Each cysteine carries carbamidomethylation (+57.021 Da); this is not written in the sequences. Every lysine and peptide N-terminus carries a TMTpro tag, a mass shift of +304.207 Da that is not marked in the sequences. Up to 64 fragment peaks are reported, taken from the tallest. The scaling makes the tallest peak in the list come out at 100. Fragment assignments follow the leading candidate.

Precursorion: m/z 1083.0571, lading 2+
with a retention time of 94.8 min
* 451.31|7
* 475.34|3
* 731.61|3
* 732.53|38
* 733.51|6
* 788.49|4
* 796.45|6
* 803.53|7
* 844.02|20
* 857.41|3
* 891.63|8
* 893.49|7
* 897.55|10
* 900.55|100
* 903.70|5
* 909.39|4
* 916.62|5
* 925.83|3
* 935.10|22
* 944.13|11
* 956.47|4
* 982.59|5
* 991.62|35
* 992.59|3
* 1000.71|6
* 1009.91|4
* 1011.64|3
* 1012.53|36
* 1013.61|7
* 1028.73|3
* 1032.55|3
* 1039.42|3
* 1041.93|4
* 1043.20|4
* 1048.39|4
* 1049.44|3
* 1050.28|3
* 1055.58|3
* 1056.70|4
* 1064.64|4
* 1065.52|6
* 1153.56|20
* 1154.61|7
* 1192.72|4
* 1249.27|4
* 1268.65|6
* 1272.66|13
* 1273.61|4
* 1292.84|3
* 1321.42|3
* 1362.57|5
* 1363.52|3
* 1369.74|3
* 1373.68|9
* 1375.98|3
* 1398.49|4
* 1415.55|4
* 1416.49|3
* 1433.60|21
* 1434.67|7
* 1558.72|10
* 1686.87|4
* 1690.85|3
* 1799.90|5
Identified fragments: 893.49 (y8) | 1153.56 (y10) | 1268.65 (y11) | 1369.74 (y12) | 1690.85 (y15) | 475.34 (b2) | 796.45 (b5) | 897.55 (b6) | 1012.53 (b7) | 1272.66 (b9) | 1373.68 (b10) | 1558.72 (b12) | 1686.87 (b13) | 1799.90 (b14) | 1039.42 (y9-NH3) | 1013.61 (b7 M+1) | 1154.61 (y10 M+1) | 1273.61 (b9 M+1)
Leading candidate: AVTGYTDPYTGQQISLF (confidence 0.99)
Formula: C93[13C]7H150N20[15N]2O31
Calculated mass: 2164.1013 Da
Error: -0.8 ppm
Cleavages seen: 9 of 16
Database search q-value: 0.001
Source protein: Epiplakin (EPPK1, P58107)
Taxon: Homo sapiens
Neutral mass: 2164.100 Da
Specificity: one end was not made by the enzyme
Order not shown by the fragments: A1-V2, T3-Y5, P8-Y9, G11-Q12, S15-F17

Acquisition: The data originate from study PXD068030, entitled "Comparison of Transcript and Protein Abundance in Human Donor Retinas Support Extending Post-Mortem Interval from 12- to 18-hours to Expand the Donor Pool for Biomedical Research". In terms of species, the sample is from Homo sapiens. Sample conditions: material: retina (macular punch inferior to fovea); mixed in multiplex: post-mortem interval 12 h and 18 h, 7 donors; fraction: high pH fraction 27% acetonitrile. The proteins were cleaved with trypsin. Instrument used: Orbitrap Eclipse. Fragmentation used: CID. Fragment tolerance: 0.5 m/z.